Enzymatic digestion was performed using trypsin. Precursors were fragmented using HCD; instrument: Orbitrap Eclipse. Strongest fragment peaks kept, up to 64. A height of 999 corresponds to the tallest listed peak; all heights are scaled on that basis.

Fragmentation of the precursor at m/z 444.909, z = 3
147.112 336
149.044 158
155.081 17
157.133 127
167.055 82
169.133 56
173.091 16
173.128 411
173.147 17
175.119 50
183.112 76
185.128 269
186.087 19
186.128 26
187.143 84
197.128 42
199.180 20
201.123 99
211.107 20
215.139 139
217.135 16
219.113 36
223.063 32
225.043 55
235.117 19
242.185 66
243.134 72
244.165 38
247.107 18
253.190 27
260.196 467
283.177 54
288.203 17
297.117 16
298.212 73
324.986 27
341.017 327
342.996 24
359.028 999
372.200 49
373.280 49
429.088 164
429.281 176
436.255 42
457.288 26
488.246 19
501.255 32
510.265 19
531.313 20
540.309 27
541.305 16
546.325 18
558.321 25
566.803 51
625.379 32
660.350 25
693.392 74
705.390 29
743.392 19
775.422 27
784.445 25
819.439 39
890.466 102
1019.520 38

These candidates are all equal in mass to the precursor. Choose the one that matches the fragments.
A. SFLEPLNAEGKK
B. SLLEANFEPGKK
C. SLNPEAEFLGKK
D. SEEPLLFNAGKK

Final answer: B, SLLEANFEPGKK.

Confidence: secure
Assignments: 147.112 (y1); 173.128 (a2); 183.112 (b2-H2O); 201.123 (b2); 283.177 (internal PGK); 429.281 (y4); 501.255 (y9-H2O^2); 510.265 (y9^2); 540.309 (y5-H2O); 541.305 (y5-NH3); 558.321 (y5); 566.803 (y10^2); 705.390 (y6); 819.439 (y7); 890.466 (y8); 1019.520 (y9)